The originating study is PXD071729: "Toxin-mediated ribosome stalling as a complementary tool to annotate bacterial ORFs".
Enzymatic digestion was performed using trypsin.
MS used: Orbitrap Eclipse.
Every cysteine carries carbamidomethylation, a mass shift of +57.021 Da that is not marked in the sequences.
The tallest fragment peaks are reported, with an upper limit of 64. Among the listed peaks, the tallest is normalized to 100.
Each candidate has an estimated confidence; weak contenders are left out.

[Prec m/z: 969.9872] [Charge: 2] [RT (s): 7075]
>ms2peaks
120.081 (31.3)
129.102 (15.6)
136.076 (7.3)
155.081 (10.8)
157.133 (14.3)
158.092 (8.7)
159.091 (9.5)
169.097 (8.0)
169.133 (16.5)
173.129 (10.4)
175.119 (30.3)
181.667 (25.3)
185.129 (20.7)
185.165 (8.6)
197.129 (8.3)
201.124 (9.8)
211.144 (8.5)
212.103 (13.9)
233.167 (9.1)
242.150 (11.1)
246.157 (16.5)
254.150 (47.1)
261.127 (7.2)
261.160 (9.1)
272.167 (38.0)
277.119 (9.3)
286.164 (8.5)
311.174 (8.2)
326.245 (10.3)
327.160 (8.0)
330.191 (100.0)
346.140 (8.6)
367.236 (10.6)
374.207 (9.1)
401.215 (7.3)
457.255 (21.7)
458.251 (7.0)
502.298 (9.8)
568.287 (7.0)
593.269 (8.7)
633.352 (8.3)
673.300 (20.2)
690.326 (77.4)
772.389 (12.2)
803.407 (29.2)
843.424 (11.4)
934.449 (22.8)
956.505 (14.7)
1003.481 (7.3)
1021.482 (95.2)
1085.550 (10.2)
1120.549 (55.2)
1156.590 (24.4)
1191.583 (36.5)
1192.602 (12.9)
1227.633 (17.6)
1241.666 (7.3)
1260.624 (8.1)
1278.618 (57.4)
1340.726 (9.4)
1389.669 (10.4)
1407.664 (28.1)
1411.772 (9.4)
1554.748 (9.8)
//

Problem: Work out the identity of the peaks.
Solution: [(175.12, "y1+"), (246.16, "y2+"), (593.27, "y5+"), (690.33, "y6+"), (803.41, "y7+"), (934.45, "y8+"), (1021.48, "y9+"), (1120.55, "y10+"), (1191.58, "y11+"), (1278.62, "y12+"), (1407.66, "y13+"), (185.13, "b2+"), (158.09, "y1-NH3+"), (673.30, "y6-NH3+"), (254.15, "b3-H2O+"), (367.24, "b4-H2O+"), (157.13, "a2+"), (173.13, "int(SL-CO)"), (201.12, "int(SL)"), (211.14, "int(LP)"), (233.17, "int(LF-CO)"), (261.16, "int(LF)"), (277.12, "int(FE)"), (120.08, "imm F")]

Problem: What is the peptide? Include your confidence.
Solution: LASLFESAVSMLPMSEAR (confidence 99%)

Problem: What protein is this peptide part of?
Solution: ESX-1 secretion system protein EccA1 (eccA1, P9WPH9), residues 5 to 22.

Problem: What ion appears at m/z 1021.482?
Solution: Peak at m/z 1021.482, assigned y9+: the last 9 residues (SMLPMSEAR), charge 1+.

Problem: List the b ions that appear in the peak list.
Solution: b2.